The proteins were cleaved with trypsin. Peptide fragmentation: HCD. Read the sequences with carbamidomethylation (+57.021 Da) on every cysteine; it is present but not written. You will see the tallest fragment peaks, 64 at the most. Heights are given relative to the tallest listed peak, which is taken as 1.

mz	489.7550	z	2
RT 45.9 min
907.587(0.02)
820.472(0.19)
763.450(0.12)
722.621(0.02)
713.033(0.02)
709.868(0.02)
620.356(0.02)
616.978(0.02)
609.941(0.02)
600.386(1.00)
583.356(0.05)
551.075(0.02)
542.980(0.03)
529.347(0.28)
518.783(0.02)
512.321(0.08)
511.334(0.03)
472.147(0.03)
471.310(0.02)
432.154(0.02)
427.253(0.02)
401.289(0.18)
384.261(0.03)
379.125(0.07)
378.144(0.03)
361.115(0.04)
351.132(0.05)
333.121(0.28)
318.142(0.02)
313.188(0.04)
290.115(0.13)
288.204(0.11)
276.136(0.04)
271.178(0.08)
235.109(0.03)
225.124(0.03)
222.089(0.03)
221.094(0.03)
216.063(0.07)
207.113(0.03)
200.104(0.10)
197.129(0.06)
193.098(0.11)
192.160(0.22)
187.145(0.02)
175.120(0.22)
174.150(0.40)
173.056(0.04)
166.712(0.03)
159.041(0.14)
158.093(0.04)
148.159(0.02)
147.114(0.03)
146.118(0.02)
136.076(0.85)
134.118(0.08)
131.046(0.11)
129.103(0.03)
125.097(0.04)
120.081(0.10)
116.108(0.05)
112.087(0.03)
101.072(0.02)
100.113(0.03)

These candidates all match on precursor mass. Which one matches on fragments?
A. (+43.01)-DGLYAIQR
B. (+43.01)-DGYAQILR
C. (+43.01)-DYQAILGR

The answer is (+43.01)-DGYAQILR, option B. b and y ions matched in the spectrum: 5 for A, 10 for B and 4 for C.

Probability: 99%
Peak identities: 175.120 y1 +R | 288.204 y2 +L | 401.289 y3 +I | 529.347 y4 +Q | 600.386 y5 +A | 763.450 y6 +Y | 820.472 y7 +G | 159.041 b1 +(+43.01)-D | 216.063 b2 +G | 379.125 b3 +Y | 158.093 y1-NH3 | 271.178 y2-NH3 | 384.261 y3-NH3 | 511.334 y4-H2O | 512.321 y4-NH3 | 583.356 y5-NH3 | 361.115 b3-H2O | 432.154 b4-H2O | 131.046 a1 | 351.132 a3 | 193.098 int. GY-CO | 200.104 int. AQ | 207.113 int. YA-CO | 221.094 int. GY | 235.109 int. YA | 313.188 int. AQI | 101.072 imm(Q) | 112.087 imm(R-NH3) | 136.076 imm(Y)